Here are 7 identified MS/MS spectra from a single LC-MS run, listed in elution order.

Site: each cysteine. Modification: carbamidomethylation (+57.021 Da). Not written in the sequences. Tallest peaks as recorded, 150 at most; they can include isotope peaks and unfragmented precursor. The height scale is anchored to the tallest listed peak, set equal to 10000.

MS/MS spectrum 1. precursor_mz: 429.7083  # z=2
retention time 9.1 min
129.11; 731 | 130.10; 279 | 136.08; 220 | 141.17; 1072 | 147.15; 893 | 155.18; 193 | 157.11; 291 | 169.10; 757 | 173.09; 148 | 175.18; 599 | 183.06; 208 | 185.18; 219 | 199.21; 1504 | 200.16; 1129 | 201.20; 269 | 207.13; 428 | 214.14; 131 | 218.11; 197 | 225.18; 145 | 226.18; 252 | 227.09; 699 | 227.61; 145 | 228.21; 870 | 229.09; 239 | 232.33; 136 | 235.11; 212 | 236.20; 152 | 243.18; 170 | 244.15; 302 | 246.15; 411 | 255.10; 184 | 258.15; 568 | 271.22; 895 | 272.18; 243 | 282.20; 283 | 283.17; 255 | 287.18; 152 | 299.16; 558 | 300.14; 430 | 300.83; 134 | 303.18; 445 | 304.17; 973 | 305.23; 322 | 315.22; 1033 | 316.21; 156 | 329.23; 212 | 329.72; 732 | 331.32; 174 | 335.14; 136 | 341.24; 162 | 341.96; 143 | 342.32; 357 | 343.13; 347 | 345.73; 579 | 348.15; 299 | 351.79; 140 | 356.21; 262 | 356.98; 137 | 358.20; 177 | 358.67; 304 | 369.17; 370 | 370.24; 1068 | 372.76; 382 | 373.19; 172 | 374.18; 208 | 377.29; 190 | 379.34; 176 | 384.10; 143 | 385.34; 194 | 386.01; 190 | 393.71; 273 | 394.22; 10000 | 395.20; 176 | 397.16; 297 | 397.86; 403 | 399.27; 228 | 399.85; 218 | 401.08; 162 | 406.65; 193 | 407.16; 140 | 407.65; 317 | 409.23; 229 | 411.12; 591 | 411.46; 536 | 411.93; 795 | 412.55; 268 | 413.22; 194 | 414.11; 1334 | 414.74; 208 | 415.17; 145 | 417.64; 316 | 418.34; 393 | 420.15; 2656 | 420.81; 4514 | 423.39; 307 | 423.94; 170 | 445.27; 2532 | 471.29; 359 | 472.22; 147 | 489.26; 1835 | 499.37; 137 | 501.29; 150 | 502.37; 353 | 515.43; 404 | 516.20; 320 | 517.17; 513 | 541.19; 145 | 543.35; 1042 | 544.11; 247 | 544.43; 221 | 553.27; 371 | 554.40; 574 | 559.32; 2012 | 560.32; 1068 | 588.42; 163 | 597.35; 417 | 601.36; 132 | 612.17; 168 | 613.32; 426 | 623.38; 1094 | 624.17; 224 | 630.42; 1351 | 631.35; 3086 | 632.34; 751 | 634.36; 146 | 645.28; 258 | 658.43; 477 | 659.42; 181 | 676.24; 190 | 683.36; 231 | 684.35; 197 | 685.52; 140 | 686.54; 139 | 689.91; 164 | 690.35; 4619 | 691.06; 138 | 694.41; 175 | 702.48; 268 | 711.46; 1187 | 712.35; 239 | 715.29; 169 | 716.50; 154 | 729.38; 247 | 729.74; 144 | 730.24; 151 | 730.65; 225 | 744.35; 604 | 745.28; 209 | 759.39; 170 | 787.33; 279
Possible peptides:
#1 APMNPGGSK, confident
Mods: none
Calculated monoisotopic mass: 857.4065 Da
Precursor error: -5.2 ppm
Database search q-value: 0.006
Species: Prymnesium parvum
Residues the ladder does not order: P5-S8
Peak labels:
129.11 → y_1-H2O
141.17 → a_2
147.15 → y_1
169.10 → b_2
271.22 → y_6-H2O²⁺
282.20 → b_3-H2O
394.22 → y_8²⁺
397.16 → b_4-NH3
414.11 → b_4
420.81 → prec-H2O²⁺
445.27 → y_5
559.32 → y_6
690.35 → y_7

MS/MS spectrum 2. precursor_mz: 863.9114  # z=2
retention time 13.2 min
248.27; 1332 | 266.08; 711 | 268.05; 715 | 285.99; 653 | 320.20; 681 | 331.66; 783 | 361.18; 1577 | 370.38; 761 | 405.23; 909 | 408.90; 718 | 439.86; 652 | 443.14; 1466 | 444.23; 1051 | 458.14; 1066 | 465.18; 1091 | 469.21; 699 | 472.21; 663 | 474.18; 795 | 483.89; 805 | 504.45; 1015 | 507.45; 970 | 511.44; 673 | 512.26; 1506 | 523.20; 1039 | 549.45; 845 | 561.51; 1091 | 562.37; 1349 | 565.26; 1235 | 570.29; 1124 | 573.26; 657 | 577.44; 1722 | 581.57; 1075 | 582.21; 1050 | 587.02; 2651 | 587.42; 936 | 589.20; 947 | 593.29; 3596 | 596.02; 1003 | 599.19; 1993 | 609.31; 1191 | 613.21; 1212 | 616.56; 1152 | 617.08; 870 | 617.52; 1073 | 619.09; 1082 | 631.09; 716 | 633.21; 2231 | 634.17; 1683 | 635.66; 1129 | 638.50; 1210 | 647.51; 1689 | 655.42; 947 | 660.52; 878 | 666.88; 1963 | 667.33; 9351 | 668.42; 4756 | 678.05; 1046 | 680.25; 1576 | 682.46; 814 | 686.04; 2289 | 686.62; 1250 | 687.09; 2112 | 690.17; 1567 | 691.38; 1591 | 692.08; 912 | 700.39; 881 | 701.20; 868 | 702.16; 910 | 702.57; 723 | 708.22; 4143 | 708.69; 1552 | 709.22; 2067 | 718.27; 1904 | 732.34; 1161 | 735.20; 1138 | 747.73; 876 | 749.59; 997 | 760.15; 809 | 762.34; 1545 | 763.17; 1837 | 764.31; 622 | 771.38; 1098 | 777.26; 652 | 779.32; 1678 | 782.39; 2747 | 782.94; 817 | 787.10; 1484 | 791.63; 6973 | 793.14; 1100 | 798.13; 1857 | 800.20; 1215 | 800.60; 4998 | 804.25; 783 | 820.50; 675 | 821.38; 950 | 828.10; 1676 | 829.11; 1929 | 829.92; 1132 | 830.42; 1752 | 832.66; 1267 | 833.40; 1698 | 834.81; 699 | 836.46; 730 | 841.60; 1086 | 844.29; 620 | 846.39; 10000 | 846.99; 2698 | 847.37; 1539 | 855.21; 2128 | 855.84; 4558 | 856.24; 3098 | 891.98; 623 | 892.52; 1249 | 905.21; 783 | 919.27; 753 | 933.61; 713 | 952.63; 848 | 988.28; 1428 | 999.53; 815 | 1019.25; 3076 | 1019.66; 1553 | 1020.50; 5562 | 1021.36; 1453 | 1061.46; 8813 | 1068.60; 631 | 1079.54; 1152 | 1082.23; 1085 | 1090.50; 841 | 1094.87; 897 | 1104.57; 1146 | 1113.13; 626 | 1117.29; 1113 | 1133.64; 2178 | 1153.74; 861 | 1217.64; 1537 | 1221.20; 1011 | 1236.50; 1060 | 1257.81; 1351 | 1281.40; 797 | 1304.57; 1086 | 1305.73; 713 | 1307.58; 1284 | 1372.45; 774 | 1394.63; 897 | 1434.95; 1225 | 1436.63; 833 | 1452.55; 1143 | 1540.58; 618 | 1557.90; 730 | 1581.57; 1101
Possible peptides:
#1 AVGETHIKEENNEEK, probable
Mods: none
Calculated monoisotopic mass: 1725.8170 Da
Precursor error: -5.0 ppm
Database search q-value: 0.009
Species: Prymnesium parvum
Residues the ladder does not order: A1-T5, H6-I7, E13-K15
Peak labels:
405.23 → y_3
458.14 → b_5
633.21 → y_5
690.17 → b_7-H2O
708.22 → b_7
762.34 → y_6
836.46 → b_8
855.84 → prec-NH3²⁺
1019.25 → y_8
1304.57 → b_12-H2O
1305.73 → b_12-H2O 13C

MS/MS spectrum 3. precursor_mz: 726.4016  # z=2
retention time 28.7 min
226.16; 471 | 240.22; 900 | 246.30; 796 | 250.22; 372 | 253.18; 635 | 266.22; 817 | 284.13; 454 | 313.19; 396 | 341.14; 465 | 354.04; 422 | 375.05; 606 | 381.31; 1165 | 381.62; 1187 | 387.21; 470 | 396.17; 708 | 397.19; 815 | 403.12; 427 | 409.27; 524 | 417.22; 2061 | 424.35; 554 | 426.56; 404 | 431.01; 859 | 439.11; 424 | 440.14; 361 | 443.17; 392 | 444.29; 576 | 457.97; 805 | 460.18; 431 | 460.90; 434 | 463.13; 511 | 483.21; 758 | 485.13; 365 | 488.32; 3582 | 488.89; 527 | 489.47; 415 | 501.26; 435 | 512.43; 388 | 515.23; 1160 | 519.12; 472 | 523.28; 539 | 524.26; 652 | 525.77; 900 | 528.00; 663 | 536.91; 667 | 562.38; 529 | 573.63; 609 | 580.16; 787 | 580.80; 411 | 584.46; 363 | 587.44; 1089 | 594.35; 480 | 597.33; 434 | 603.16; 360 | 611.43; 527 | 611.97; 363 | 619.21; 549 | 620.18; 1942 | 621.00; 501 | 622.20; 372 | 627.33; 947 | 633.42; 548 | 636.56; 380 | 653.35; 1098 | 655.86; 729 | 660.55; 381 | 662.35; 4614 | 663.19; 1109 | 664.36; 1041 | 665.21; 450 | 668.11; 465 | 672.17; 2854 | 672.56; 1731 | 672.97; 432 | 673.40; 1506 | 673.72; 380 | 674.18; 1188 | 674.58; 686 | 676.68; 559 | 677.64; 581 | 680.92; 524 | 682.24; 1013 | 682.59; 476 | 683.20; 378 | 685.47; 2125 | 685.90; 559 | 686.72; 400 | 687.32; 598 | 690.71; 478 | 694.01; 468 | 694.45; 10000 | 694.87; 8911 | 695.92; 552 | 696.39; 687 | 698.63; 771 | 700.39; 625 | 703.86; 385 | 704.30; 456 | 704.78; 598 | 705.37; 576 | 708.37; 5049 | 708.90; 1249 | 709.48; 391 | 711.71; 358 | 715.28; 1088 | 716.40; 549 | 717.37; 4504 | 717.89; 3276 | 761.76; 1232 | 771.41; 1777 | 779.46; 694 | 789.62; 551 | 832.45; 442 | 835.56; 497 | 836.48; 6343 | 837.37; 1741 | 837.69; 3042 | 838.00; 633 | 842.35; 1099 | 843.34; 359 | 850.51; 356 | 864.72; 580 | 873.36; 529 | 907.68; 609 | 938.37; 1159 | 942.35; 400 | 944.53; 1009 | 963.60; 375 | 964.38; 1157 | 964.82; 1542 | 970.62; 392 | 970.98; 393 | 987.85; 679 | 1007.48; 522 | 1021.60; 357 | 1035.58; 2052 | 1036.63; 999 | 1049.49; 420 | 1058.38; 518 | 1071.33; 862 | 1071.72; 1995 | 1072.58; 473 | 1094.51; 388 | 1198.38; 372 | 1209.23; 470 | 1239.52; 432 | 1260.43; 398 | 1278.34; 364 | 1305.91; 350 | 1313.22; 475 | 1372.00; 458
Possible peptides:
#1 GM(+15.99)VLAKPGSITPHK, probable
Mods: oxidation on M2
Calculated monoisotopic mass: 1450.7966 Da
Precursor error: -5.5 ppm
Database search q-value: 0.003
Species: Prymnesium parvum
Residues the ladder does not order: G1-L4, P7-G8, S9-I10
Peak labels:
266.22 → y_2-H2O
284.13 → y_2
381.31 → y_3
417.22 → b_4
488.32 → b_5
682.24 → y_6
685.47 → a_7
717.37 → prec-H2O²⁺
836.48 → y_8
837.37 → y_8 13C
964.82 → y_9
970.62 → b_10
1035.58 → y_10
1036.63 → y_10 13C
1071.72 → b_11
1072.58 → b_11 13C
1305.91 → b_13

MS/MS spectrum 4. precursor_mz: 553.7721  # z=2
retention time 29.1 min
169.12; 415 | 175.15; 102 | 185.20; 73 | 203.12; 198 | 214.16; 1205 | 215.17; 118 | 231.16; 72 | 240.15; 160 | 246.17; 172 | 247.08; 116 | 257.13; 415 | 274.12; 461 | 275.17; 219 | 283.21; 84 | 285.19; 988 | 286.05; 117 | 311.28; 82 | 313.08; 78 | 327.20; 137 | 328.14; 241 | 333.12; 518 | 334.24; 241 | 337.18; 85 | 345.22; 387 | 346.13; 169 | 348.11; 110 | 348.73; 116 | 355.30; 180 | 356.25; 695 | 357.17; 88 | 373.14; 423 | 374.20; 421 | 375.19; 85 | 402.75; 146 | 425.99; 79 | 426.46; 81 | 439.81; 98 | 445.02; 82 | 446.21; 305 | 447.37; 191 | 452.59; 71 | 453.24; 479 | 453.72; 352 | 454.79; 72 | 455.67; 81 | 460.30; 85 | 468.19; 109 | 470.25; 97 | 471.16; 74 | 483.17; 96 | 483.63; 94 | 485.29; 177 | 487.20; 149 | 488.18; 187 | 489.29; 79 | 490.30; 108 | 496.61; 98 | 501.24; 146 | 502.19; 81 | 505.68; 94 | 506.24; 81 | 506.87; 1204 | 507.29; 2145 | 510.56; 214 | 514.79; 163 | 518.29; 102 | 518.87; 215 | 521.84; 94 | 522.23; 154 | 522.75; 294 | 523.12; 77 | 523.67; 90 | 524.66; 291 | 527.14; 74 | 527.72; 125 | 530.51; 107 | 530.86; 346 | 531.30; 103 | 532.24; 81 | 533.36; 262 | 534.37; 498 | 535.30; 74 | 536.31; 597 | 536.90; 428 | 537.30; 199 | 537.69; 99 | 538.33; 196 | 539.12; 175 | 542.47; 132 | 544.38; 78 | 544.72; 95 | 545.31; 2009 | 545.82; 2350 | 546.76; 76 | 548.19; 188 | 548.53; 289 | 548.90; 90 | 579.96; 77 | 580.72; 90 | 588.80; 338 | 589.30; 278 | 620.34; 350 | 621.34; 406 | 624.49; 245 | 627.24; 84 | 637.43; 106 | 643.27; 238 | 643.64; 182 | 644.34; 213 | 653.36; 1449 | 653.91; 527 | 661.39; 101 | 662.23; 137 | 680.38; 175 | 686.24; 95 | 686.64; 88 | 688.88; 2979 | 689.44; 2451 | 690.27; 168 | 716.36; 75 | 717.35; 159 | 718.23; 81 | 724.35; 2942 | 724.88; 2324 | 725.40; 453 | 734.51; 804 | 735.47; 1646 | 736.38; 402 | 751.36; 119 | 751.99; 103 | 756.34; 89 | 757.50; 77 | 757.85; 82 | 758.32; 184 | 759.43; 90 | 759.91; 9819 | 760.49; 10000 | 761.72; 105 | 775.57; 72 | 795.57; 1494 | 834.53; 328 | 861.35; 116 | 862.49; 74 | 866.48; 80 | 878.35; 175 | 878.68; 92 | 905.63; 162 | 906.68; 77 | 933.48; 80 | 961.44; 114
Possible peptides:
#1 SDAVNSSLSAR, probable
Mods: none
Calculated monoisotopic mass: 1105.5364 Da
Precursor error: -6.1 ppm
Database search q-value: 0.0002
Species: Prymnesium parvum
Residues the ladder does not order: S1-A3, S9-R11
Peak labels:
274.12 → b_3
333.12 → y_3
345.22 → a_4
373.14 → b_4
446.21 → y_4
533.36 → y_5
620.34 → y_6
643.27 → b_7-H2O
734.51 → y_7

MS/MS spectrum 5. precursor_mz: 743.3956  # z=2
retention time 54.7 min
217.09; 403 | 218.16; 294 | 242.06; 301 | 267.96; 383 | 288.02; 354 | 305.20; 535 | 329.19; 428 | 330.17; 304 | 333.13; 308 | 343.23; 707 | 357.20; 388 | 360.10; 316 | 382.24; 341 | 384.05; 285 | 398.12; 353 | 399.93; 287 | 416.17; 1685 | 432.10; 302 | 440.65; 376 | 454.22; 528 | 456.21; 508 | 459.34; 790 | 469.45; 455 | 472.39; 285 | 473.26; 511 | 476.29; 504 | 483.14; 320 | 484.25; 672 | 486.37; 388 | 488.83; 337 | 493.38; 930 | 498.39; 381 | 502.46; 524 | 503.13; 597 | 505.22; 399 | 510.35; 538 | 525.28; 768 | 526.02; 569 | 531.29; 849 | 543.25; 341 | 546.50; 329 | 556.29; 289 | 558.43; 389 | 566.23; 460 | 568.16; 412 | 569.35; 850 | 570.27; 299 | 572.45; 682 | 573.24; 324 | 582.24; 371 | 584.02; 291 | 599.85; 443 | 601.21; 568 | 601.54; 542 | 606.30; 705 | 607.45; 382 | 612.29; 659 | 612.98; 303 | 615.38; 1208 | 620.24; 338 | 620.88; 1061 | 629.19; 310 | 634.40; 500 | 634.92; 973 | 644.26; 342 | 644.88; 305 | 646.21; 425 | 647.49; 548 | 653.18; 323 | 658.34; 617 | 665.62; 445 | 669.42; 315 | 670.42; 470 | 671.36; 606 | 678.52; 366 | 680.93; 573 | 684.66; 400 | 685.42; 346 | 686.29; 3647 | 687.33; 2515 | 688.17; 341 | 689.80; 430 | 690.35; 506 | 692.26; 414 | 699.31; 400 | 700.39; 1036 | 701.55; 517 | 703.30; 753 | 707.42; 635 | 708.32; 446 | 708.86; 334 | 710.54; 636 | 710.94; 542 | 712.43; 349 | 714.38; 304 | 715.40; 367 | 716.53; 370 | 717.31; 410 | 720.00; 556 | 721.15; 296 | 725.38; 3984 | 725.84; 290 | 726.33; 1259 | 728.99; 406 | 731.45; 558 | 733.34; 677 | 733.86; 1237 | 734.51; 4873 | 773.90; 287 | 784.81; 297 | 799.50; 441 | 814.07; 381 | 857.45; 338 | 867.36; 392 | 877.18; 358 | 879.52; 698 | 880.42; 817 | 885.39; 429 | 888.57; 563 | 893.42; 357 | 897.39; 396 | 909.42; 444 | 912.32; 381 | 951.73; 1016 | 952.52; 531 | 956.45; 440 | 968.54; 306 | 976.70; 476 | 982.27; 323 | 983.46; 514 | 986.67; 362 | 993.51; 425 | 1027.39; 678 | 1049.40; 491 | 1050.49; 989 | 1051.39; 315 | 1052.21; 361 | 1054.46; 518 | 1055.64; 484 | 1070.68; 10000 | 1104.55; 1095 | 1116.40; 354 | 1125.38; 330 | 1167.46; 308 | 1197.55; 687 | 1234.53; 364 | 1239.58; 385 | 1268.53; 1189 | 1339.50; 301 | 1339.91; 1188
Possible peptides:
#1 SEAQPSSVVAANVVK, confident
Mods: none
Calculated monoisotopic mass: 1484.7835 Da
Precursor error: -4.6 ppm
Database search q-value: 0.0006
Species: Prymnesium parvum
Residues the ladder does not order: S1-E2, A3-Q4, P5-S7, N12-V14
Peak labels:
217.09 → b_2
416.17 → b_4
459.34 → y_4
582.24 → b_6-H2O
700.39 → y_7
701.55 → y_7 13C
734.51 → prec-H2O²⁺
799.50 → y_8
885.39 → b_9
1070.68 → y_11
1339.91 → b_14

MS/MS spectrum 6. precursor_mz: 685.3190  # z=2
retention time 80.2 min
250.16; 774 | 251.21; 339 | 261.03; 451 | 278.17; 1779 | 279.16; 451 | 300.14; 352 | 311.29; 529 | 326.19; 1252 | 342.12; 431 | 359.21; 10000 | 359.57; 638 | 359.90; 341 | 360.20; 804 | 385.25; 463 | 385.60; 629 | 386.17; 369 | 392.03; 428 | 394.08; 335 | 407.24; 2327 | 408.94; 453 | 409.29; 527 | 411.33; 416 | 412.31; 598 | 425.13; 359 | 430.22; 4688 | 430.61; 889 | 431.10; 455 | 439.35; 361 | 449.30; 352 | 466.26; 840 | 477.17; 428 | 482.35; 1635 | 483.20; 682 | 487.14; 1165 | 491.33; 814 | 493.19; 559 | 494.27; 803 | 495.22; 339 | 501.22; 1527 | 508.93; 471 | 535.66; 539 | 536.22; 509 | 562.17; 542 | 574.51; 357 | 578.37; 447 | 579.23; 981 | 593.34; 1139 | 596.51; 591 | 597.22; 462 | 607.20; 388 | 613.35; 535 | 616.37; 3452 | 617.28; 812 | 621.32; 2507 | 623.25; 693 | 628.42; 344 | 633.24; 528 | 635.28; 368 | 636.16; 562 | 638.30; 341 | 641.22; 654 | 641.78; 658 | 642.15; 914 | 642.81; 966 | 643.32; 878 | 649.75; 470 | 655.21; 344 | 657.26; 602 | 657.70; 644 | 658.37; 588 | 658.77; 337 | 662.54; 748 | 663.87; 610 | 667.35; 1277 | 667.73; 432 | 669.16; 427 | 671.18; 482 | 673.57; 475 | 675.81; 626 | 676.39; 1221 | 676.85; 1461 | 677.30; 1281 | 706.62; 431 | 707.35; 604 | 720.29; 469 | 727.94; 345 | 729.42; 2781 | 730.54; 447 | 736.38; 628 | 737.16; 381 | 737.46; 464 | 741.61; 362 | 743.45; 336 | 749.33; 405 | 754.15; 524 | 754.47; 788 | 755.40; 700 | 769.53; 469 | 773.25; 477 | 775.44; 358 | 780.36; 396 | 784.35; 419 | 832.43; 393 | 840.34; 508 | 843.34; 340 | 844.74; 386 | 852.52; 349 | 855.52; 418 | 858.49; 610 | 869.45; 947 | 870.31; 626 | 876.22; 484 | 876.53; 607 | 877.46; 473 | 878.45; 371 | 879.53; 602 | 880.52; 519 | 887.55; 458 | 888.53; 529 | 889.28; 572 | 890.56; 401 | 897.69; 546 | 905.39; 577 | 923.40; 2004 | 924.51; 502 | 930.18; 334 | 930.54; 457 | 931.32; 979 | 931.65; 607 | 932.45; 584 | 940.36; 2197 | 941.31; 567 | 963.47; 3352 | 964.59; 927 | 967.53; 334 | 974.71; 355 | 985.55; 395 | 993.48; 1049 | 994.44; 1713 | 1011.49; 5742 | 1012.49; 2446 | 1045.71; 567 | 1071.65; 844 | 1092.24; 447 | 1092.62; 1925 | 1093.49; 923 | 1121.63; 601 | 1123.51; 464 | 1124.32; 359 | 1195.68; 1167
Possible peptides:
#1 NYESFLDAAPSR, confident
Mods: none
Calculated monoisotopic mass: 1368.6310 Da
Precursor error: -5.5 ppm
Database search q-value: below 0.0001
Species: Prymnesium parvum
Residues the ladder does not order: N1-Y2, P10-S11
Peak labels:
250.16 → a_2
278.17 → b_2
359.21 → y_3
407.24 → b_3
412.31 → y_4-H2O
430.22 → y_4
466.26 → a_4
477.17 → b_4-NH3
482.35 → y_9²⁺
494.27 → b_4
495.22 → b_4 13C
501.22 → y_5
616.37 → y_6
617.28 → y_6 13C
623.25 → b_5-H2O
641.22 → b_5
676.39 → prec-H2O²⁺
729.42 → y_7
730.54 → y_7 13C
736.38 → b_6-H2O
754.47 → b_6
858.49 → y_8-H2O
869.45 → b_7
870.31 → b_7 13C
876.53 → y_8
923.40 → b_8-NH3
924.51 → b_8-NH3 13C
940.36 → b_8
941.31 → b_8 13C
963.47 → y_9
964.59 → y_9 13C
993.48 → b_9-H2O
994.44 → b_9-NH3
1011.49 → b_9
1012.49 → b_9 13C
1092.62 → y_10
1093.49 → y_10 13C
1195.68 → b_11

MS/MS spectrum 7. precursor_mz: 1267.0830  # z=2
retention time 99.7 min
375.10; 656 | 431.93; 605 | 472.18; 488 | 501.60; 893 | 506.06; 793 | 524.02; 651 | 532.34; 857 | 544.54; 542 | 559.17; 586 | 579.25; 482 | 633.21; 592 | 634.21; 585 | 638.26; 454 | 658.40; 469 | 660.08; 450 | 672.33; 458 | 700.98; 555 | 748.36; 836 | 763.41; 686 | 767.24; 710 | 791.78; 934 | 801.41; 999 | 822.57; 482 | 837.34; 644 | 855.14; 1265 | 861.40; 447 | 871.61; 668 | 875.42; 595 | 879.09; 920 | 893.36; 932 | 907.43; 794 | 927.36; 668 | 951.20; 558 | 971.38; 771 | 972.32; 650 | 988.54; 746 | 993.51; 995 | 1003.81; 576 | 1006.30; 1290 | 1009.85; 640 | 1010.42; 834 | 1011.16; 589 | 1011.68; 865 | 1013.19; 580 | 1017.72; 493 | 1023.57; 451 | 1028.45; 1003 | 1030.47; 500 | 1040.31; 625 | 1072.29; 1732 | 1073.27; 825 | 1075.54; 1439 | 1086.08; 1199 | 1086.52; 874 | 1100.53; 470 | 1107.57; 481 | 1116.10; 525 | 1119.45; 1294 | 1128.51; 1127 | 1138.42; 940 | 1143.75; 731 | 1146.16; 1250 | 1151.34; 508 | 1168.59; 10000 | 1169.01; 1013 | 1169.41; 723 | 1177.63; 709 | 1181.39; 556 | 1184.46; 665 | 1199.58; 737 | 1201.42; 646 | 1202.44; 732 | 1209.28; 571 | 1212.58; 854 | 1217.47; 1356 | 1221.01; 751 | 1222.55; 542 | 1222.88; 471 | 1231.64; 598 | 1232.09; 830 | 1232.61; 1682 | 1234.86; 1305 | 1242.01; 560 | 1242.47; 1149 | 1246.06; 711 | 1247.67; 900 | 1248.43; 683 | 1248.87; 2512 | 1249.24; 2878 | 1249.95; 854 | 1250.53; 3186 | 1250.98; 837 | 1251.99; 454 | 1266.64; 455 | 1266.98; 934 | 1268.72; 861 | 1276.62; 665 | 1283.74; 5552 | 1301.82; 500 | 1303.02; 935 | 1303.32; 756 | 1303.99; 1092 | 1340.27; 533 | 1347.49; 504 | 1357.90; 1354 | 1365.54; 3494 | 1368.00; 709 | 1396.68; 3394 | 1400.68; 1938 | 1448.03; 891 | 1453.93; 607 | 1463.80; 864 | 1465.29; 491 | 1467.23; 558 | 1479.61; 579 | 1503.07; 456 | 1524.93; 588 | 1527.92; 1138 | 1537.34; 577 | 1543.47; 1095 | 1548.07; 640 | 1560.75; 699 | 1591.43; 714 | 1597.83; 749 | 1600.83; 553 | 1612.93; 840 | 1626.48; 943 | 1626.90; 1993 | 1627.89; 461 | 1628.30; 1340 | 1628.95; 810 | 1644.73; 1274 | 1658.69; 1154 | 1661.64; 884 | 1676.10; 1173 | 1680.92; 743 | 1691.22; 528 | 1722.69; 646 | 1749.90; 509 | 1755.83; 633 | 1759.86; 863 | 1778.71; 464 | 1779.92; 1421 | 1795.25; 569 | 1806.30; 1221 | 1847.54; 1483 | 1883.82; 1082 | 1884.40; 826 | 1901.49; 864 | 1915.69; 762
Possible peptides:
#1 SSSQPMEQMMIDPQAAELGAGGGLK, probable
Mods: none
Calculated monoisotopic mass: 2532.1658 Da
Precursor error: -5.7 ppm
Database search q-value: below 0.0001
Species: Prymnesium parvum
Residues the ladder does not order: S1-Q8, P13-A15, L18-K25
Peak labels:
672.33 → y_8
801.41 → y_9
875.42 → b_8
1006.30 → b_9
1119.45 → b_10-H2O
1168.59 → y_13
1222.55 → a_11
1250.53 → b_11
1283.74 → y_14
1347.49 → b_12-H2O
1365.54 → b_12
1396.68 → y_15
1644.73 → b_15-NH3
1658.69 → y_17
1661.64 → b_15

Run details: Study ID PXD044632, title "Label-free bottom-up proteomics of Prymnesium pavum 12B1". In terms of species, the sample is from Prymnesium parvum. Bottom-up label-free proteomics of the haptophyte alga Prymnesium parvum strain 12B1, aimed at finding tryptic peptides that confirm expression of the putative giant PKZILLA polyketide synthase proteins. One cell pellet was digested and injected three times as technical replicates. Lyophilized cells lysed in urea/SDS buffer, sonicated, reduced (DTT), alkylated (IAA), trypsin digested; nanoLC C18 (150 mm) 183-min gradient, Orbitrap Fusion positive mode, data-dependent HCD with ion-trap MS2. Sample details: strain: 12B1; material: lyophilized cell pellet; extract: tryptic peptides (urea/SDS lysate). Proteins were cut into peptides with trypsin. Peptides were fragmented with CID and the spectra were recorded on Orbitrap Fusion. MS2 resolution: low (0.5 m/z tolerance).